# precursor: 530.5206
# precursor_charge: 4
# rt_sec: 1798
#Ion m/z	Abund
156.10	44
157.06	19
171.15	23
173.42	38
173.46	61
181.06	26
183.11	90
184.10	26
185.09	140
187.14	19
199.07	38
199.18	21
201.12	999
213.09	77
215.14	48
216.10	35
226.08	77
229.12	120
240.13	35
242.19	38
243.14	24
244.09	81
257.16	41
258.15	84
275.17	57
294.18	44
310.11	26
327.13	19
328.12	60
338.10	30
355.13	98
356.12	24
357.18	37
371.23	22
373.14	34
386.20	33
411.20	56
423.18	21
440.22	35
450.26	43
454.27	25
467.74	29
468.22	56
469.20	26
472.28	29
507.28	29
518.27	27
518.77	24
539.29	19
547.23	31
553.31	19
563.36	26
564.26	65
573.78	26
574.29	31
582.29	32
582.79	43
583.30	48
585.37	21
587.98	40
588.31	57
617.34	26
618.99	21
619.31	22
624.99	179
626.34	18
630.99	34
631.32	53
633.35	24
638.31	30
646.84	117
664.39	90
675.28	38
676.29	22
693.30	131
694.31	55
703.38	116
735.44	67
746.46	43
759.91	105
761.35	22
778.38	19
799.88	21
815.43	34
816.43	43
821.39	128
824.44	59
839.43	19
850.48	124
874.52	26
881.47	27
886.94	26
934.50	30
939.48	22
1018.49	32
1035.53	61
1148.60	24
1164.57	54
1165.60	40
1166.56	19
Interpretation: DLENELLKETLKEC[Carbamidomethyl]EQK (confidence 0.99)
Mods: carbamidomethylation on C14 | Theoretical neutral mass: 2118.0515 Da | Error: +0.9 ppm | Cleavages seen: 12 of 16 | Protein's organism: Fusobacterium nucleatum | Stretches of unproven order: D1-L2, E13-E15, Q16-K17
Fragment assignments:
275.17 y2
693.30 y5
821.39 y6
411.20 y6^2
467.74 y7^2
1035.53 y8
518.27 y8^2
1164.57 y9
582.79 y9^2
646.84 y10^2
703.38 y11^2
759.91 y12^2
824.44 y13^2
881.47 y14^2
587.98 y14^3
630.99 y15^3
229.12 b2
257.16 y2-18
258.15 y2-17
386.20 y3-18
547.23 y4-17
675.28 y5-18
1018.49 y8-17
573.78 y9-18^2
638.31 y10-17^2
815.43 y13-18^2
201.12 a2
215.14 int(TL)
216.10 int(EN-28)
226.08 int(EN-18)
242.19 int(LK)
243.14 int(LE)
244.09 int(EN)
355.13 int(ENE-18)
357.18 int(LEN)
371.23 int(LKE)
373.14 int(ENE)
574.29 y9-18^2 13C
583.30 y9^2 13C
588.31 y14^3 13C
631.32 y15^3 13C

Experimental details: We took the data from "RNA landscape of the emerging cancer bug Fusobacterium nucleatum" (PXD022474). The sample material stems from Fusobacterium nucleatum subsp. nucleatum ATCC 23726. Digested with trypsin. Instrument: Orbitrap Fusion; fragmentation: HCD.